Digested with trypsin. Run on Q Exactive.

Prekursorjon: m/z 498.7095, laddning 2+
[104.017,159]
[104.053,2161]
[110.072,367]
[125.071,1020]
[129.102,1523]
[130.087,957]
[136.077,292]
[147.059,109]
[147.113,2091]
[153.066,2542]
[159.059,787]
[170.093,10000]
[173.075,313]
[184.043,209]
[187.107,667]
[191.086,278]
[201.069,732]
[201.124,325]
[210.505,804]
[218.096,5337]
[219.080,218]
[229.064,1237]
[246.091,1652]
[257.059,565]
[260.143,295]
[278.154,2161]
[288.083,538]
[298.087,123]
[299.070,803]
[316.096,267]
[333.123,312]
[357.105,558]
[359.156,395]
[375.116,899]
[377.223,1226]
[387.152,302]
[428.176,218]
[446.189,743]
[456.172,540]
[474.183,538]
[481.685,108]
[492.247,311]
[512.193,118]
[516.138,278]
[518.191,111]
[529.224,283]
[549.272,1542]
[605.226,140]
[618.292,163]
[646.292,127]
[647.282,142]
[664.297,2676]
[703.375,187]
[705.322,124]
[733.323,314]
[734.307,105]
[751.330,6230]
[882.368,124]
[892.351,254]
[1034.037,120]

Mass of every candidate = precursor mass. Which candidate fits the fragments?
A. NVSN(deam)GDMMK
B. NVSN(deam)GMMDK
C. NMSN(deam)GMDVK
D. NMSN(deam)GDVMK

Chosen: D (NMSN(deam)GDVMK). Ion matches (b and y): 3 for A, 2 for B, 8 for C and 10 for D.

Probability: 99%
Peak labels: 104.053 -> immonium M; 129.102 -> y1-H2O; 130.087 -> y1-NH3; 147.113 -> y1; 191.086 -> MS-CO internal; 201.069 -> MS-H2O internal; 218.096 -> a2; 219.080 -> MS internal; 229.064 -> b2-NH3; 246.091 -> b2; 260.143 -> y2-H2O; 278.154 -> y2; 288.083 -> N(deam)GD internal; 316.096 -> b3-NH3; 333.123 -> b3; 375.116 -> SN(deam)GD internal; 377.223 -> y3; 387.152 -> N(deam)GDV internal; 492.247 -> y4; 549.272 -> y5; 646.292 -> y6-H2O; 664.297 -> y6; 733.323 -> y7-H2O; 734.307 -> y7-NH3; 751.330 -> y7; 882.368 -> y8